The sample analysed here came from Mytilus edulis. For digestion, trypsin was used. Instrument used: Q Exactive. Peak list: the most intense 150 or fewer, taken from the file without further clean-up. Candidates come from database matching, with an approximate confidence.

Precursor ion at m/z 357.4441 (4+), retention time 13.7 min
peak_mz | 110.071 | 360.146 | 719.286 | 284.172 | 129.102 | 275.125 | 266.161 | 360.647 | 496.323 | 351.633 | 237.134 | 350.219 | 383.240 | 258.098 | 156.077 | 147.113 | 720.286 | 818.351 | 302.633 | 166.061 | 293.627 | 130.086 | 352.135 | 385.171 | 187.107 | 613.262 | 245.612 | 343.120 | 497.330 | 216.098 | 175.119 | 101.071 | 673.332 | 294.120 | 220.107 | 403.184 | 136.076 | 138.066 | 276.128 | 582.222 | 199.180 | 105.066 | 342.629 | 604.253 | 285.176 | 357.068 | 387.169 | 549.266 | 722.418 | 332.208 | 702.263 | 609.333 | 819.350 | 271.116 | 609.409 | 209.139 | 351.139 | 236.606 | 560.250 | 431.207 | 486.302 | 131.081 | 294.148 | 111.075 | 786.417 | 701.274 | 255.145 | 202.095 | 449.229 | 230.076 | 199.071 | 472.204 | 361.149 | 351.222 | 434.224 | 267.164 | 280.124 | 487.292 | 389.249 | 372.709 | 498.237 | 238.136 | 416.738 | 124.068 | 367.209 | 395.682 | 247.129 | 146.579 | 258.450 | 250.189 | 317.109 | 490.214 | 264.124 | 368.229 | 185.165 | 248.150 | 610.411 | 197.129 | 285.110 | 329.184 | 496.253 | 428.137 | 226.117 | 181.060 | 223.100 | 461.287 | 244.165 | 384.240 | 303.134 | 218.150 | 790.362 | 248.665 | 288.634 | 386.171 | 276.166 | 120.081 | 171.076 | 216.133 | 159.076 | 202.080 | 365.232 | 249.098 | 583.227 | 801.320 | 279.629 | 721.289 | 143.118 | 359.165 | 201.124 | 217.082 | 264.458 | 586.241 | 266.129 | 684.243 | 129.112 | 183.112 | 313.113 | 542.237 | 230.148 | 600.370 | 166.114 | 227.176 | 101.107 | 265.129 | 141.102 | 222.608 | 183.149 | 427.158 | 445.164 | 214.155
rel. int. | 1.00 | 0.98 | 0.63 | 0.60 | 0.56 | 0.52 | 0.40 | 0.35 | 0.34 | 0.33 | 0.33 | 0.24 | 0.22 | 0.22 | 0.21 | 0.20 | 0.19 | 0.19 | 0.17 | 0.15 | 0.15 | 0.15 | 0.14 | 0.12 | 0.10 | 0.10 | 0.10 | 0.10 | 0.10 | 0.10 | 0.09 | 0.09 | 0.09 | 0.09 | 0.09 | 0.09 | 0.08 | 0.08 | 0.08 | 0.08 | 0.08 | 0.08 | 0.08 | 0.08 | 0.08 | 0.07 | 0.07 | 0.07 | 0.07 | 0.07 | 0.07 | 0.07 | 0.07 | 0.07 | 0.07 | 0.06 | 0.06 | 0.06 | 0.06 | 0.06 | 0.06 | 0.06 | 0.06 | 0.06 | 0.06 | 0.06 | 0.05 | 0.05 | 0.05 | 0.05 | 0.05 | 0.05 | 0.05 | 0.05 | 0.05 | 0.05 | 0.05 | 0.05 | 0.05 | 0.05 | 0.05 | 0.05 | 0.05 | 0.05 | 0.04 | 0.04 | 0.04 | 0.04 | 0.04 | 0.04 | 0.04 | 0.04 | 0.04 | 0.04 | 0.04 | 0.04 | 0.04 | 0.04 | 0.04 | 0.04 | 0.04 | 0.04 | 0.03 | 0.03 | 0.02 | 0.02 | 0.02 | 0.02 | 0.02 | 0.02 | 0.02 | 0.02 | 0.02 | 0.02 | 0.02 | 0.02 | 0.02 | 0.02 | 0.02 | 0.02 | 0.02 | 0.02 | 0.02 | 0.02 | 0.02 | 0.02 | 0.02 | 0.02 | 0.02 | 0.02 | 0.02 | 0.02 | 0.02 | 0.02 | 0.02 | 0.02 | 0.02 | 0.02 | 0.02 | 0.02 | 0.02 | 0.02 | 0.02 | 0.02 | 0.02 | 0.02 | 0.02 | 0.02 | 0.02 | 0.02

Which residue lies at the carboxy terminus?
It is lysine (K).

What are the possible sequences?
1) HHQSNDVILVHK - very high, 99%

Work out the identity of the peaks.
147.11 y1; 284.17 y2; 383.24 y3; 496.32 y4; 248.67 y4++; 166.11 y4+++; 609.41 y5; 275.13 b2; 138.07 b2++; 403.18 b3; 202.10 b3++; 490.21 b4; 245.61 b4++; 604.25 b5; 302.63 b5++; 719.29 b6; 360.15 b6++; 818.35 b7; 129.10 y1-H2O; 130.09 y1-NH3; 266.16 y2-H2O; 365.23 y3-H2O; 385.17 b3-H2O; 472.20 b4-H2O; 236.61 b4-H2O++; 586.24 b5-H2O; 293.63 b5-H2O++; 294.12 b5-NH3++; 701.27 b6-H2O; 702.26 b6-NH3; 351.14 b6-H2O++; 351.63 b6-NH3++; 801.32 b7-NH3; 247.13 a2; 790.36 a7; 199.18 int. IL-CO; 209.14 int. VH-CO; 216.10 int. QS; 227.18 int. IL; 230.08 int. ND; 237.13 int. VH; 317.11 int. SND; 350.22 int. LVH; 445.16 int. QSND; 101.07 imm Q; 101.11 imm K; 110.07 imm H; 111.08 imm H isotope; 238.14 int. VH isotope; 267.16 y2-H2O isotope; 276.13 b2 isotope; 285.18 y2 isotope; 303.13 b5++ isotope; 351.22 int. LVH isotope; 352.14 b6-NH3++ isotope; 360.65 b6++ isotope; 361.15 b6++ 2nd isotope; 384.24 y3 isotope; 386.17 b3-H2O isotope; 497.33 y4 isotope; 610.41 y5 isotope; 720.29 b6 isotope; 721.29 b6 2nd isotope; 819.35 b7 isotope
Probably co-isolated: ASQILEHM[+15.9949]K, charge 3, m/z 358.19; its peaks: 159.08 b2; 294.15 y2; 431.21 y3; 560.25 y4; 673.33 y5; 786.42 y6